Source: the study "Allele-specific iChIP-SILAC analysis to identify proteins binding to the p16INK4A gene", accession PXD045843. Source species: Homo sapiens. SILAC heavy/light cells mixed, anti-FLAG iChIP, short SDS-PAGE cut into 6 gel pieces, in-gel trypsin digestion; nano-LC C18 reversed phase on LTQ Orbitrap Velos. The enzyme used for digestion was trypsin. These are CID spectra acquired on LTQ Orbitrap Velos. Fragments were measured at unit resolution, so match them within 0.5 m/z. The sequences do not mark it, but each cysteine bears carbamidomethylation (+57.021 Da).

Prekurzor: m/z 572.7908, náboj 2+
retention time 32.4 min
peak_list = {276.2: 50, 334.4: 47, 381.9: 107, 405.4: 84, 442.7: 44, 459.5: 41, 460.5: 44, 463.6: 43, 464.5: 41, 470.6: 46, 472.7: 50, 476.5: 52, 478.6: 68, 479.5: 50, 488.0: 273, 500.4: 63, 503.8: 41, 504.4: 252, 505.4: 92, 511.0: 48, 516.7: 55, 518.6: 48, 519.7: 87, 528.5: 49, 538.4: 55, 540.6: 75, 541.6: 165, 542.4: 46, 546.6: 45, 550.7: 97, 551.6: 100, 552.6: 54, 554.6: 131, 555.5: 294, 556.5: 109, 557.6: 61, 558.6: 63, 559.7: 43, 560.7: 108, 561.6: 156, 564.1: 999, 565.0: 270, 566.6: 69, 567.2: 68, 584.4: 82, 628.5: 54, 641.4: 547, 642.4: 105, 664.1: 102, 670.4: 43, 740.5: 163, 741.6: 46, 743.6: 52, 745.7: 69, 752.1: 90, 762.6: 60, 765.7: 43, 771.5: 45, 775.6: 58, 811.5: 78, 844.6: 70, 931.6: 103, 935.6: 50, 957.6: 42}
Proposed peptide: GIYAVGDVCGK[Label:13C(6)]
How sure: confident, 99%
Close rivals: none in contention
Modifications: a heavy SILAC label on K11
Mass error: -1.7 ppm
Matched intensity: 46%
Bond coverage: 7 of 10
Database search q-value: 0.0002
Protein: Glutathione reductase, mitochondrial (GSR, P00390)
Species: Homo sapiens
Observed mass: 1143.567 Da
Order not fixed by the main ion series: G1-I2, D7-V8, G10-K11
Labelled peaks: [(564.1, "parent-H2O++"), (641.4, "y6"), (488.0, "y9++"), (504.4, "b5"), (740.5, "y7"), (561.6, "b6"), (642.4, "y6 13C"), (505.4, "b5 13C"), (405.4, "b4"), (584.4, "y5"), (811.5, "y8"), (775.6, "b8"), (935.6, "b9"), (334.4, "b3"), (741.6, "y7 13C"), (957.6, "y9-NH3")]